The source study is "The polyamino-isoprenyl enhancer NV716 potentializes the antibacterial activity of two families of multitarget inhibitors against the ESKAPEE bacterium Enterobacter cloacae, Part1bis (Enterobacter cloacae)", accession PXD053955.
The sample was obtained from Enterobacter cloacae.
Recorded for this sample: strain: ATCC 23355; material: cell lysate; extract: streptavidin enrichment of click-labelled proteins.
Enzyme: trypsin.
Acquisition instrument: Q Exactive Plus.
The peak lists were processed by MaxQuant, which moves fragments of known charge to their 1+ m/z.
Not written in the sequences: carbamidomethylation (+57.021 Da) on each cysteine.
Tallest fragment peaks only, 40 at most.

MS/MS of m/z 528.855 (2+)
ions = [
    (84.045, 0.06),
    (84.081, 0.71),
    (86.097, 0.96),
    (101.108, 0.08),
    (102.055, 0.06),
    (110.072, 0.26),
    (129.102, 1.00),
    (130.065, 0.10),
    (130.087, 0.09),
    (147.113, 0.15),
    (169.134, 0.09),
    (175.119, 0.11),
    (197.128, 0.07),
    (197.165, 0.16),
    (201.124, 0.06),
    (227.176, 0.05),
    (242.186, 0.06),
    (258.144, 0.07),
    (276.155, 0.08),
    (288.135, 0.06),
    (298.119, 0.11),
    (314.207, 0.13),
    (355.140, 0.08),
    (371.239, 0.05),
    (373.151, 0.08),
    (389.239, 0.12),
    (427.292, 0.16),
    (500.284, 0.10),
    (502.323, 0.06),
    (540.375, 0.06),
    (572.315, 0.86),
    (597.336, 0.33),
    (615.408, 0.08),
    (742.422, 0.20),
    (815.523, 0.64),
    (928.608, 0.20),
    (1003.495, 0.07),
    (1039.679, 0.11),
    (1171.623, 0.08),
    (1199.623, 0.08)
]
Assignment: KISILLLEK (0.99)
Modifications: none
Formula: C50H93N11O13
Explained intensity: 60%
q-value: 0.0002
Observed mass: 1055.695 Da
Residues whose order the peaks leave open: S3-I4
Fragment annotation:
  129.102 y1-H2O+
  86.097 immonium L/I
  84.081 immonium K-NH3
  815.523 y7+
  928.608 y8+
  427.292 int ISIL
  147.113 y1+
  314.207 int ISI
  389.239 y3+
  130.087 y1-NH3+
  101.108 a1+
  276.155 y2+
  615.408 y5+
  258.144 y2-H2O+
  502.323 y4+
  102.055 immonium E
  84.045 immonium E-H2O
  242.186 b2+